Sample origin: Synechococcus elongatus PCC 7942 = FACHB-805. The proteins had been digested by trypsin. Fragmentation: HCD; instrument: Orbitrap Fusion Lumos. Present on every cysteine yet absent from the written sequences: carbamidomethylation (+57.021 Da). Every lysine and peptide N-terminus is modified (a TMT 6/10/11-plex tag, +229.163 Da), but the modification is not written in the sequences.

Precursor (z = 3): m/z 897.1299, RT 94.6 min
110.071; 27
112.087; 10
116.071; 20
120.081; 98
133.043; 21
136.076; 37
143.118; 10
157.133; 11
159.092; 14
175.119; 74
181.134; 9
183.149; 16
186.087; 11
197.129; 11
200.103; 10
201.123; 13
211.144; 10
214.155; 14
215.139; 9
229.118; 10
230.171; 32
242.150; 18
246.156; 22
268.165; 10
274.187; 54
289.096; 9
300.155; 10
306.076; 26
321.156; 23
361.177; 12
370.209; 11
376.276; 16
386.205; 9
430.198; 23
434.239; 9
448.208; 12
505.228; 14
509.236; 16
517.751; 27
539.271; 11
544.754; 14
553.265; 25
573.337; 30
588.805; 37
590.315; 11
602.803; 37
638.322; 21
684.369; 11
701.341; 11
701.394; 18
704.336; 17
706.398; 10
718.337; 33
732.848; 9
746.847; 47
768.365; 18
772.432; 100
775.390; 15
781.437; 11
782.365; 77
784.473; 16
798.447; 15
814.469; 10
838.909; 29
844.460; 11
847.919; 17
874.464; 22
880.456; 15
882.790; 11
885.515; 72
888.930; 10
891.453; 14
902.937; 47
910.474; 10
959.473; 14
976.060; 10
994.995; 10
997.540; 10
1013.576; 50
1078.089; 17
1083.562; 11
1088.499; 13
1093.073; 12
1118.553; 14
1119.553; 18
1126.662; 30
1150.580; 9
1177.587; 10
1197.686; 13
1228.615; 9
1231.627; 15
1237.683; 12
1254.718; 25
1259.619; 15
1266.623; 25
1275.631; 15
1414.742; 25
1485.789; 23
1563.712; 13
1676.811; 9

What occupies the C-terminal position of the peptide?
Arginine, written R.

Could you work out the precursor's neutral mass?
2688.368 Da, from (m/z − 1.00728) × 3.

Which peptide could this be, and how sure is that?
1. CDRPFEAVACGALQLAQGLEVR [99%]

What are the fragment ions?
y7 772.432
Imm-F 120.081
b12^2 782.365
y1 175.119
y8 885.515
y2 274.187
y9 1013.576
b14^2 902.937
b11^2 746.847
b8^2 602.803
b10^2 718.337
cleaved tag 230.171
y10 1126.662
y5 573.337
b13^2 838.909
b6^2 517.751
b7^2 553.265
y12 1254.718
y13 1414.742
y14 1485.789
Imm-C(cam) 133.043
b9^2 638.322
y6 701.394
LQ internal 242.150
b6-NH3^2 509.236
b9 1275.631
precursor-NH3^3 891.453
b7-NH3^2 544.754
b15^2 959.473
b2 505.228
LQ-CO internal 214.155
b7-NH3 1088.499
EV-CO internal 201.123
b12 1563.712
y11 1197.686
y12-NH3 1237.683
y20^2 1093.073
y6-NH3 684.369
GALQ internal 370.209
QG internal 186.087
EV internal 229.118
b16^2 994.995
EAV internal 300.155
Imm-R-NH3 112.087
AQ internal 200.103
b13 1676.811
y3-NH3 386.205
ACG internal 289.096

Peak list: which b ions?
b2, b6, b7, b8, b9, b10, b11, b12, b13, b14, b15 and b16.

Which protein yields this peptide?
DnaK protein-like (Synpcc7942_0111, Q31S26), residues 364 to 385 (shared; other genes: 1).

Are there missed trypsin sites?
Missed cleavages: none.